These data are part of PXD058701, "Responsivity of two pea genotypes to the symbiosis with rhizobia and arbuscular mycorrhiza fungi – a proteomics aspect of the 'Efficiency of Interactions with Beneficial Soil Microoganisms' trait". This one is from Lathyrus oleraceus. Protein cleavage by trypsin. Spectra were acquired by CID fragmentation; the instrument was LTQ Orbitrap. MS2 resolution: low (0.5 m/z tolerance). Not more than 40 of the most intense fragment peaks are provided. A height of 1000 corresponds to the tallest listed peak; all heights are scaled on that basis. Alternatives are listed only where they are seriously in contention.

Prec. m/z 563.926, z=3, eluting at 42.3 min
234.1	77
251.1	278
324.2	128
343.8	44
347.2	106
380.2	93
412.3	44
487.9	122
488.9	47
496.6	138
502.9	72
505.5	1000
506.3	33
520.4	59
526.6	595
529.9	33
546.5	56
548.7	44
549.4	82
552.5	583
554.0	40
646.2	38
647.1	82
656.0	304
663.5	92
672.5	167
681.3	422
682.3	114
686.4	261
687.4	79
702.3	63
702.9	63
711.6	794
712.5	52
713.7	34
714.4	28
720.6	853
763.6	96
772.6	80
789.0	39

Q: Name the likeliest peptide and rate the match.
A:
- LHEGEDWHHSDTVK (prob. 99%)

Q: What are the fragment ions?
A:
* 251.1 = b2
* 343.8 = y6 2+
* 347.2 = y3
* 380.2 = b3
* 412.3 = y7 2+
* 502.9 = b8 2+
* 505.5 = y8 2+
* 526.6 = y13 3+
* 549.4 = y5
* 656.0 = y11 2+
* 663.5 = b11-H2O 2+
* 672.5 = b11 2+
* 681.3 = b6
* 682.3 = b6 isotope
* 686.4 = y6
* 687.4 = y6 isotope
* 720.6 = y12 2+
* 763.6 = b13-H2O 2+
* 772.6 = b13 2+
* 789.0 = y13 2+